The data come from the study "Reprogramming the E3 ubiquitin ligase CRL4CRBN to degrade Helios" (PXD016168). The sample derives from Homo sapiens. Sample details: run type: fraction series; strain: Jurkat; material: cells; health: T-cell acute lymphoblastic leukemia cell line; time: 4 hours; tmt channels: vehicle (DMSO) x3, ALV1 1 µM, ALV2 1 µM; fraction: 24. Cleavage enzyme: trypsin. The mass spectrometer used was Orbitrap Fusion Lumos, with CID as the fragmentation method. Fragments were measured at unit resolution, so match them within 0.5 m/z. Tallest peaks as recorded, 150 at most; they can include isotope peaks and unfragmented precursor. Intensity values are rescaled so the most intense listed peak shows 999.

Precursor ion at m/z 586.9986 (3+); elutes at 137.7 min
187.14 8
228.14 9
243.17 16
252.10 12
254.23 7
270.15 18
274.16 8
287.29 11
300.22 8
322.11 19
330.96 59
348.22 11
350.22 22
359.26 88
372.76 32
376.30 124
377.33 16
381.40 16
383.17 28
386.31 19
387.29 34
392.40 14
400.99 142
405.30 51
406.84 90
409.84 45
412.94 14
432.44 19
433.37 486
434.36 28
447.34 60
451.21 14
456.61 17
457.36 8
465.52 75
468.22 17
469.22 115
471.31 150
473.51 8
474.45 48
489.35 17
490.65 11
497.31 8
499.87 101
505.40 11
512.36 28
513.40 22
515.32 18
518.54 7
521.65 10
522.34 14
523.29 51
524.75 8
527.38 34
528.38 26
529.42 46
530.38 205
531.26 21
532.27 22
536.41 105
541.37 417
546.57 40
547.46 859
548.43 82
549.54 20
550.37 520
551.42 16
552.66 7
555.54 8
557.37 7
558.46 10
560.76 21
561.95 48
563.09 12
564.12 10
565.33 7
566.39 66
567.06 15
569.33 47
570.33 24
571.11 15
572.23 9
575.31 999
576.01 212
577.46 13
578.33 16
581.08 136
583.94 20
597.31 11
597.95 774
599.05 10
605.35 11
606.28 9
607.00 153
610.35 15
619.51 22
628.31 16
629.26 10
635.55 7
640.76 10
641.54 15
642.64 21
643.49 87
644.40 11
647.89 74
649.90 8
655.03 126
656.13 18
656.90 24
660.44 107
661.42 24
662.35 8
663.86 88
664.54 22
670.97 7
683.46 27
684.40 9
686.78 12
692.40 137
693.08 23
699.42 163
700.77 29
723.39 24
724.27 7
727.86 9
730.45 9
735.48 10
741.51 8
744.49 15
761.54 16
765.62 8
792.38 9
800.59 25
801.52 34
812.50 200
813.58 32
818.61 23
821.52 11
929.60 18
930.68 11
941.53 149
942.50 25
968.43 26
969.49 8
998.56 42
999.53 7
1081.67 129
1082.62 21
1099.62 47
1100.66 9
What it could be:
* [TMT6plex]-EPGWLEGTLNGK[TMT6plex] - 99%
Monoisotopic mass: 1757.9718 Da; Explained intensity: 62%; Backbone bonds with an ion: 9 of 11; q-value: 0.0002; Observed mass: 1757.974 Da
Fragment annotation:
359.26: b1
376.30: y1
377.33: y1 M+1
400.99: y6-18^2
406.84: b5^2
409.84: y6^2
433.37: y2
434.36: y2 M+1
471.31: b6^2
474.45: y7^2
499.87: b7^2
530.38: y3-17
531.26: y3-17 M+1
541.37: b8-18^2
547.46: y3
548.43: y3 M+1
550.37: b8^2
581.08: precursor-18^3
597.95: b9-18^2
607.00: b9^2
643.49: y10-18^2 or y4-17
655.03: b10-18^2
660.44: y4
661.42: y4 M+1
663.86: b10^2
699.42: b4
801.52: y6-17
812.50: b5
813.58: b5 M+1
818.61: y6
941.53: b6
942.50: b6 M+1
998.56: b7
999.53: b7 M+1
1081.67: b8-18
1082.62: b8-18 M+1
1099.62: b8
1100.66: b8 M+1